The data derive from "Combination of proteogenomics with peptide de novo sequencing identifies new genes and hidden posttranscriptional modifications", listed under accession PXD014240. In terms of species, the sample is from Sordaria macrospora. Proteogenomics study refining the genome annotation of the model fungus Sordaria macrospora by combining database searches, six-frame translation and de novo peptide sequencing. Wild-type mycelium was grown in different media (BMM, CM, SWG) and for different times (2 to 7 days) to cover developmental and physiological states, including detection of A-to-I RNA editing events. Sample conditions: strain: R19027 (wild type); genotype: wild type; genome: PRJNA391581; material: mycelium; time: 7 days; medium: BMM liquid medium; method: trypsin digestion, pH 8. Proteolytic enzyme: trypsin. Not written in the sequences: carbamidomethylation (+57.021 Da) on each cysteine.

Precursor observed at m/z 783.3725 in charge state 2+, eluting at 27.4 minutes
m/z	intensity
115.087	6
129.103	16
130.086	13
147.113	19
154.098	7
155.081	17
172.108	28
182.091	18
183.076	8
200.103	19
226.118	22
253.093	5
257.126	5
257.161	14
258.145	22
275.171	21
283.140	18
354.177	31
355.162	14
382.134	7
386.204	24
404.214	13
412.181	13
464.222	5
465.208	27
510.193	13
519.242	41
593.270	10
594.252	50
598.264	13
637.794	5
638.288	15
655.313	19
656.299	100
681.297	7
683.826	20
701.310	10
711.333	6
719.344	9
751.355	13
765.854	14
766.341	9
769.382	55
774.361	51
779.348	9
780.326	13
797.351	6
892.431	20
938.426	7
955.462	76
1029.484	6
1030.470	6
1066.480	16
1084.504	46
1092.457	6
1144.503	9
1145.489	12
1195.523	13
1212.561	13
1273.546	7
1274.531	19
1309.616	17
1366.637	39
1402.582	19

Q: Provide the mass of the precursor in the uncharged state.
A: The m/z less the proton mass (1.00728), all multiplied by 2, is 1564.730 Da.

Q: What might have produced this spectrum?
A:
1. QAGPQEWIHDEQK	0.99

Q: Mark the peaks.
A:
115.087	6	unassigned
129.103	16	y1-H2O
130.086	13	y1-NH3
147.113	19	y1
154.098	7	unassigned
155.081	17	GP internal
172.108	28	a2
182.091	18	b2-H2O
183.076	8	b2-NH3
200.103	19	b2
226.118	22	PQ internal
253.093	5	HD internal
257.126	5	b3
257.161	14	y2-H2O
258.145	22	y2-NH3
275.171	21	y2
283.140	18	GPQ internal
354.177	31	b4
355.162	14	PQE internal
382.134	7	HDE internal
386.204	24	y3-H2O
404.214	13	y3
412.181	13	GPQE internal
464.222	5	b5-H2O
465.208	27	b5-NH3
510.193	13	HDEQ internal
519.242	41	y4
593.270	10	b6-H2O
594.252	50	b6-NH3
598.264	13	unassigned
637.794	5	unassigned
638.288	15	y5-H2O
655.313	19	y10++
656.299	100	y5
681.297	7	unassigned
683.826	20	y11++
701.310	10	b12-H2O++
711.333	6	unassigned
719.344	9	y12++
751.355	13	unassigned
765.854	14	unassigned
766.341	9	unassigned
769.382	55	y6
774.361	51	p-H2O++
779.348	9	b7-H2O
780.326	13	b7-NH3
797.351	6	b7
892.431	20	b8-H2O
938.426	7	unassigned
955.462	76	y7
1029.484	6	b9-H2O
1030.470	6	b9-NH3
1066.480	16	unassigned
1084.504	46	y8
1092.457	6	unassigned
1144.503	9	unassigned
1145.489	12	unassigned
1195.523	13	unassigned
1212.561	13	y9
1273.546	7	unassigned
1274.531	19	unassigned
1309.616	17	y10
1366.637	39	y11
1402.582	19	unassigned

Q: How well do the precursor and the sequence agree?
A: The expected m/z is 783.3708, making the error +2.2 ppm.

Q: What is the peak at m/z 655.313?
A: The signal at m/z 655.313 corresponds to y10++, namely the last 10 residues (PQEWIHDEQK), charge 2+.

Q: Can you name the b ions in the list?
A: b2, b3, b4 and b7.

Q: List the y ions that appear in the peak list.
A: y1, y2, y3, y4, y5, y6, y7, y8, y9, y10, y11 and y12.